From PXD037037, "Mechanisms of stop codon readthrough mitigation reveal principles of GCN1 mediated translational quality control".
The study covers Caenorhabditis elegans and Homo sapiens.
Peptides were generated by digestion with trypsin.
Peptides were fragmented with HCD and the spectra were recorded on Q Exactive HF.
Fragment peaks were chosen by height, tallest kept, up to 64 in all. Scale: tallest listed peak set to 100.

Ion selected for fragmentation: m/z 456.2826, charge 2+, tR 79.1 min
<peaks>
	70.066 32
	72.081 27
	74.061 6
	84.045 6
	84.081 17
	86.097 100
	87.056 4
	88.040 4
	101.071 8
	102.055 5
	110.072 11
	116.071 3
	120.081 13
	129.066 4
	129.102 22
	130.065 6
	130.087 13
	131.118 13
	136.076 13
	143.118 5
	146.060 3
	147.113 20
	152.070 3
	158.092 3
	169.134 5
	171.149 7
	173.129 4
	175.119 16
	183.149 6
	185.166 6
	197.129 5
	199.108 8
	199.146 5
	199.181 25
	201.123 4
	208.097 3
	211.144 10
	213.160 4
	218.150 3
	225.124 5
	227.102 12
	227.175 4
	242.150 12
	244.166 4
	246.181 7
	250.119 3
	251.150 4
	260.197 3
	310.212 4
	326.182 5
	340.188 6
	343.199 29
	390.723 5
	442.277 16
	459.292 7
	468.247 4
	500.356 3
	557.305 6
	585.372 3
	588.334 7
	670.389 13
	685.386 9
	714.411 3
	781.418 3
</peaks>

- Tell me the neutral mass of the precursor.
  Multiplying (m/z − 1.00728) by 2 gives a neutral mass of 910.551 Da.

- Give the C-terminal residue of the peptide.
  The residue is lysine (K).

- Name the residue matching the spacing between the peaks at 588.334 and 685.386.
  Spacing 97.052 -> proline (P), residue mass 97.053.

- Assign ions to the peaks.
  imm L/I: 86.10
imm P: 70.07
y6(2+): 343.20
a2: 199.18
y1-H2O: 129.10
y1: 147.11
imm K-NH3: 84.08
y1-NH3: 130.09
internal-PE: 227.10
internal-LQ: 242.15
internal-LP: 211.14
y6: 685.39
imm Q: 101.07
internal-PE-CO: 199.11
y4: 459.29
y5: 588.33
imm E-H2O: 84.05
internal-LPE: 340.19
internal-LP-CO: 183.15
imm E: 102.06
y2-NH3: 201.12
b2: 227.18
internal-PELQ: 468.25
y2: 218.15

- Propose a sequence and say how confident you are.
  1. LLPELQAK, probability 0.95

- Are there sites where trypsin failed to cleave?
  Zero.

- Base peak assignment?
  m/z 86.097 is labelled imm L/I, which refers to the immonium ion of leucine or isoleucine.

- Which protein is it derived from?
  C2H2-type domain-containing protein (CELE_Y14H12B.1, H2L064, Caenorhabditis elegans), residues 175 to 182.